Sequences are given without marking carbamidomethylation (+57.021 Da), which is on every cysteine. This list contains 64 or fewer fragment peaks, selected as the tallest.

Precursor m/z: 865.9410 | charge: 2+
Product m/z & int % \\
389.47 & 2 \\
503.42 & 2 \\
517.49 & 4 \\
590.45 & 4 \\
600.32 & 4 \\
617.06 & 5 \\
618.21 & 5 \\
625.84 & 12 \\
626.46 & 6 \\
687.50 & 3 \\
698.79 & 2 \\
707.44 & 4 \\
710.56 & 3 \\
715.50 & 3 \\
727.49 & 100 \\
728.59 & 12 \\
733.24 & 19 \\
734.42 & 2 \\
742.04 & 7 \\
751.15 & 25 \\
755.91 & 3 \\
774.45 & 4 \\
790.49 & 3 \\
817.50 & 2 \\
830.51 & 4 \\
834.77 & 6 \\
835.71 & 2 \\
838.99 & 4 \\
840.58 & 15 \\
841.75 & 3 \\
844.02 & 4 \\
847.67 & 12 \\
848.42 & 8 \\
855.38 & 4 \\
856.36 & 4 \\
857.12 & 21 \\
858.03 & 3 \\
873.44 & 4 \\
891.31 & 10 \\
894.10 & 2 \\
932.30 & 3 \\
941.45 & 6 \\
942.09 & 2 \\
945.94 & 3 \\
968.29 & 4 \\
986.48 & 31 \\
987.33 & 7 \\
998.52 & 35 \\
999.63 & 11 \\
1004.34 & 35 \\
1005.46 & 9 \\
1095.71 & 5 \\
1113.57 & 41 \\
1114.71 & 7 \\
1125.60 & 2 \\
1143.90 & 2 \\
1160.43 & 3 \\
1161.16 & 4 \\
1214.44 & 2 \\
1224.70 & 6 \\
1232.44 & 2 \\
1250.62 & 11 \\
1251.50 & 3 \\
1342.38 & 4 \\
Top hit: TESYHDGTIPLQTLR
Certainty: 99%
Alternatives: -
Modified residues: none; Elemental formula: C75H119N21O26; Theoretical neutral mass: 1729.8635 Da; Mass error: +2.3 ppm; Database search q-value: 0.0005; Protein match: Small ribosomal subunit protein uS3 (rpsC, A0A136WCR6); Location: 164-178; Neutral mass: 1729.867 Da
Fragment assignments:
- 600.32: b5-H2O
- 618.21: b5
- 625.84: y11^2
- 707.44: y12^2
- 727.49: y6
- 728.59: y6 13C
- 733.24: b6
- 734.42: b6 13C
- 751.15: y13^2
- 840.58: y7
- 841.75: y7 13C
- 857.12: p-H2O^2
- 891.31: b8
- 941.45: y8
- 986.48: b9-H2O
- 987.33: b9-H2O 13C
- 998.52: y9
- 999.63: y9 13C
- 1004.34: b9
- 1005.46: b9 13C
- 1113.57: y10
- 1114.71: y10 13C
- 1214.44: b11
- 1250.62: y11
- 1251.50: y11 13C

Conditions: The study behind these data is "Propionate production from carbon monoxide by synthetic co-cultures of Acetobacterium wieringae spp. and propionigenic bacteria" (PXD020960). The study covers Acetobacterium wieringae and Anaerotignum neopropionicum DSM 3847. The sample: strain: Acetobacterium wieringae strain JM + Anaerotignum neopropionicum DSM 3847; material: cell pellet; treatment: carbon monoxide with 20 mM acetate; medium: basal medium with 1 mM formate, 0.1 g/L yeast extract, 20 mM acetate, CO/N2/CO2 (50:30:20) headspace; time: day 15; extract: SDS lysate, in-gel trypsin digest; fraction: gel slice 3. Proteins were subjected to digestion with trypsin. Fragment spectra were generated by CID and measured on LTQ Orbitrap. Expect fragment mass errors of up to 0.5 m/z.